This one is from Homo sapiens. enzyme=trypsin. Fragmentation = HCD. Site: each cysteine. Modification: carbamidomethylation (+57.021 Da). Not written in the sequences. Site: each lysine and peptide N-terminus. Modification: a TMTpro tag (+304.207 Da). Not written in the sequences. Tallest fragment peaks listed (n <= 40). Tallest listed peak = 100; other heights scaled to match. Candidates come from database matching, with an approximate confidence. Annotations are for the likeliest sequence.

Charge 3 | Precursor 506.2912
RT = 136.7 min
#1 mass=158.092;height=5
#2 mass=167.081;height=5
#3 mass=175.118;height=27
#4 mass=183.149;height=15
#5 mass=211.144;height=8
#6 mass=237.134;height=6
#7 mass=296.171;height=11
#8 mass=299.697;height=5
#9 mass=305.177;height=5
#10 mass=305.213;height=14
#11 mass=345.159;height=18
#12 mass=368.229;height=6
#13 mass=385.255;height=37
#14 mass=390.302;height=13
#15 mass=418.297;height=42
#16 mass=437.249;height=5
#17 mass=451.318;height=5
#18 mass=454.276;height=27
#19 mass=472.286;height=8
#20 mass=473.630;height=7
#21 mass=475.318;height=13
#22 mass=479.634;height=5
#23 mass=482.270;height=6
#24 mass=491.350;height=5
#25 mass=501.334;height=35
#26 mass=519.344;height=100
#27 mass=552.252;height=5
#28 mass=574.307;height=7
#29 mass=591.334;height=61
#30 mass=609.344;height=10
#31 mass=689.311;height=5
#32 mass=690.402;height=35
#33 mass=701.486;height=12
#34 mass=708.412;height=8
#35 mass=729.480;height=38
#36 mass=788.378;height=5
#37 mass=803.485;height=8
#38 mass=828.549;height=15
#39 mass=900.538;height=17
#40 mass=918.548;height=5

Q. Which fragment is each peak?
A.
m/z 158.092: y1-NH3
m/z 175.118: y1
m/z 183.149: int PI-CO
m/z 211.144: int PI
m/z 237.134: int VH
m/z 296.171: y5-H3PO4^2
m/z 305.213: cleaved tag
m/z 345.159: y5^2
m/z 368.229: y3-NH3
m/z 385.255: y3
m/z 390.302: a1
m/z 418.297: b1
m/z 454.276: y4-H3PO4
m/z 473.630: parent-H3PO4^3
m/z 491.350: a2
m/z 501.334: b2-H2O
m/z 519.344: b2
m/z 552.252: y4
m/z 591.334: y5-H3PO4
m/z 689.311: y5
m/z 690.402: y6-H3PO4
m/z 701.486: a4
m/z 729.480: b4
m/z 788.378: y6
m/z 803.485: y7-H3PO4
m/z 828.549: b5
m/z 900.538: y8-H3PO4

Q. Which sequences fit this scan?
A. LTPIVHS[Phospho]PLR
Probability: 99%
Alternatives: none

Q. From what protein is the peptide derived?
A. Apoptosis-stimulating of p53 protein 1 (PPP1R13B, Q96KQ4), residues 675 to 684.

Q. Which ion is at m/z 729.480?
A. The signal at m/z 729.480 corresponds to b4, namely the first 4 residues (LTPI), charge 1+.

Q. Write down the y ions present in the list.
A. y1, y3, y4, y5 and y6.

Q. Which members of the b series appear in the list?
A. b1, b2, b4 and b5.